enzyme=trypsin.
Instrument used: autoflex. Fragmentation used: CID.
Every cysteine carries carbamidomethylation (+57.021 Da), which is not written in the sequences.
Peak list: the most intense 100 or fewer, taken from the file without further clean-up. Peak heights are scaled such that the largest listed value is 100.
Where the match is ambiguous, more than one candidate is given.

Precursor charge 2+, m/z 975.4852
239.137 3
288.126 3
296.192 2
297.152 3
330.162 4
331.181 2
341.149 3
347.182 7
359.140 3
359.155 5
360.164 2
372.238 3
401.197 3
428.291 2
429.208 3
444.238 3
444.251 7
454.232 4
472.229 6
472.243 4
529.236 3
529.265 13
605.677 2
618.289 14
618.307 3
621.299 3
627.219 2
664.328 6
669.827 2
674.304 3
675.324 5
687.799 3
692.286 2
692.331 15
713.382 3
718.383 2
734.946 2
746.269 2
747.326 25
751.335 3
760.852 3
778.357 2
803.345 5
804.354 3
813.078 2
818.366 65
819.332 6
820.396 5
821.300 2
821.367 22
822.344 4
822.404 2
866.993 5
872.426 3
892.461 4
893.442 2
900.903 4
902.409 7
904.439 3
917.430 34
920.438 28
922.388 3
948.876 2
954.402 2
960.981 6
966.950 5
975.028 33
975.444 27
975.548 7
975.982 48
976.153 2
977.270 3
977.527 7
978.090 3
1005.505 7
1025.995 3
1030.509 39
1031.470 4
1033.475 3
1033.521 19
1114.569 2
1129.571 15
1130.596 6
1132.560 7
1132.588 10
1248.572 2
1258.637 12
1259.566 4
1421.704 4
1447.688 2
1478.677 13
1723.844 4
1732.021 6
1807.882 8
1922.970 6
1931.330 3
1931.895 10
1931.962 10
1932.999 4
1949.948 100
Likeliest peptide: AASELGYEVLVAEDGVGDR (probable)
Formula: C83H132N22O32
Monoisotopic mass: 1948.9378 Da
Precursor error: +9.3 ppm
Cleavages seen: 12 of 18
Precursor neutral mass: 1948.956 Da
Order not fixed by the main ion series: S3-E4, G15-R19
Assigned peaks: 341.149 is b_4-H2O, 359.155 is b_4, 429.208 is y_4-NH3, 454.232 is b_5-H2O, 472.243 is b_5, 529.265 is b_6, 618.289 is y_6, 621.299 is y_12-NH3^2+, 664.328 is a_7, 674.304 is b_7-H2O, 692.331 is b_7, 747.326 is y_7, 803.345 is b_8-H2O, 804.354 is b_8-H2O M+1, 818.366 is y_8, 821.367 is b_8, 902.409 is b_9-H2O, 904.439 is y_17^2+, 917.430 is y_9, 920.438 is b_9, 966.950 is prec-NH3^2+, 1030.509 is y_10, 1033.521 is b_10, 1114.569 is b_11-H2O, 1129.571 is y_11, 1132.588 is b_11, 1258.637 is y_12, 1421.704 is y_13, 1447.688 is b_14, 1807.882 is y_17, 1949.948 is prec